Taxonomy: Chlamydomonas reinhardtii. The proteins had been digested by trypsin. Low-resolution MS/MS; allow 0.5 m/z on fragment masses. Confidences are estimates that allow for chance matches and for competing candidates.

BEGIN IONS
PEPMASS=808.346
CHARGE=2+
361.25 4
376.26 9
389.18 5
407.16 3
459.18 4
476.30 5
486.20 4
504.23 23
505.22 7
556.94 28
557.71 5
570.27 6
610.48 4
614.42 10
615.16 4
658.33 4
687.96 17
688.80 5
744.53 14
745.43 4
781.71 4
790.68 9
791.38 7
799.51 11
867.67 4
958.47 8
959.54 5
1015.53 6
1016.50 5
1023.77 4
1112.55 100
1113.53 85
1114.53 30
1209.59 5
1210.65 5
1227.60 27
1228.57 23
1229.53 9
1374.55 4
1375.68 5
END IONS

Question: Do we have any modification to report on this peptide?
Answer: Yes. To be listed: carbamidomethylation on C9.

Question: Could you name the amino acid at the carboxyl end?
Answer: K, lysine.

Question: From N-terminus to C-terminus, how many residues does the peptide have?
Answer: Residues: 14.

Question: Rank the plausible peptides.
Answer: GALFDPGPC(cam)MYMEK [99%]

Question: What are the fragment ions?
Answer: 361.25 [a4], 407.16 [y3], 476.30 [a5], 486.20 [b5-H2O], 504.23 [b5], 505.22 [b5+i], 556.94 [y9²⁺], 570.27 [y4], 614.42 [y10²⁺], 658.33 [b7], 687.96 [y11²⁺], 744.53 [y12²⁺], 799.51 [parent-H2O²⁺], 958.47 [y7], 959.54 [y7+i], 1015.53 [y8], 1016.50 [y8+i], 1112.55 [y9], 1113.53 [y9+i], 1227.60 [y10], 1228.57 [y10+i], 1374.55 [y11]